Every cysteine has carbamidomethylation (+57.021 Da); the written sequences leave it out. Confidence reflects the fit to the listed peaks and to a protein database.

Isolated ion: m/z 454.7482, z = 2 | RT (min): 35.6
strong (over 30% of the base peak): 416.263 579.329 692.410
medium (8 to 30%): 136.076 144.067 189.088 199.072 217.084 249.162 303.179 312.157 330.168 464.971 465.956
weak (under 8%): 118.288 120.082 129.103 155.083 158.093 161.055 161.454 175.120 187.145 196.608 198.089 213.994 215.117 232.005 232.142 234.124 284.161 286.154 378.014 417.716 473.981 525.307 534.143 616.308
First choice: DTLYIAGR
Confidence: 99%
Molecular formula: C40H65N11O13 | Precursor mass error: +6.1 ppm | From protein: Semaphorin-6D (SEMA6D, Q8NFY4) | Residues: 67-74 | Organism: Homo sapiens | Precursor neutral mass: 907.482 Da | Stretches of unproven order: D1-T2
Ions assigned: 136.076: imm. Y; 158.093: y1-NH3; 175.120: y1; 189.088: a2; 199.072: b2-H2O; 215.117: y2-NH3; 217.084: b2; 232.142: y2; 286.154: y3-NH3; 303.179: y3; 312.157: b3-H2O; 330.168: b3; 416.263: y4; 579.329: y5; 692.410: y6

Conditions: The specimen is from Homo sapiens. Digestion enzyme: trypsin. Dissociation method: HCD.